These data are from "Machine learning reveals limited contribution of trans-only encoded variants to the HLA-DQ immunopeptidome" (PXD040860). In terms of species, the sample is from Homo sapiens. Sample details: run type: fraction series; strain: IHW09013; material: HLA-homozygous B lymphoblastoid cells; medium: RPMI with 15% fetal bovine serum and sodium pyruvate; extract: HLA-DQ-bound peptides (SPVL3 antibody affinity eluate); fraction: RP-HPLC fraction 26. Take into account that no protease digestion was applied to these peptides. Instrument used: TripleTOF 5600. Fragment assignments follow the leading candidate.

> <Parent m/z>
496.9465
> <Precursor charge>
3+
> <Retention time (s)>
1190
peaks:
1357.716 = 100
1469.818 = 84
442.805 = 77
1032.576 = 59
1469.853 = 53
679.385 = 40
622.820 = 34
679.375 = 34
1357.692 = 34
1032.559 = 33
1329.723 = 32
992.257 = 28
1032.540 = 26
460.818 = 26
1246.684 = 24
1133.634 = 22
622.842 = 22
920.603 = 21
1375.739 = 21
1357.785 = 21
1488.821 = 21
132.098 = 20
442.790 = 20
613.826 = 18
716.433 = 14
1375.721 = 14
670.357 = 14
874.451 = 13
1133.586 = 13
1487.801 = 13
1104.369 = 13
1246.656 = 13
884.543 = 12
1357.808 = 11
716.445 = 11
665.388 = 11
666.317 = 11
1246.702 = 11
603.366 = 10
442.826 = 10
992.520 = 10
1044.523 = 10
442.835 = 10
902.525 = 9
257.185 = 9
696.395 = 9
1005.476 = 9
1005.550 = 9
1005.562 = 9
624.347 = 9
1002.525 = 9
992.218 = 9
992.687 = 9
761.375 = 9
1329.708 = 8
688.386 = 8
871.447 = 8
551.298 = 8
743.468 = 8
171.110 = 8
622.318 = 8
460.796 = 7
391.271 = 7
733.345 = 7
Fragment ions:
  132.098 y1
  603.366 y5
  716.433 y6
  902.525 y8
  1005.550 y9
  1133.634 y10
  1375.739 y13
  688.386 y13 2+
  171.110 b2
  622.820 b12 2+
  1357.716 b13
  679.375 b13 2+
  884.543 y8-H2O
  622.842 y11-NH3 2+
  613.826 b12-H2O 2+
  670.357 b13-H2O 2+
  1329.723 a13
  1488.821 precursor
Plausible peptides:
  LGGQKCSVIRDSLL | 99%
Mods: none
Monoisotopic mass: 1487.8130 Da
Source protein: Profilin-1 (PFN1, P07737)
Residues: 66-79
Observed mass: 1487.818 Da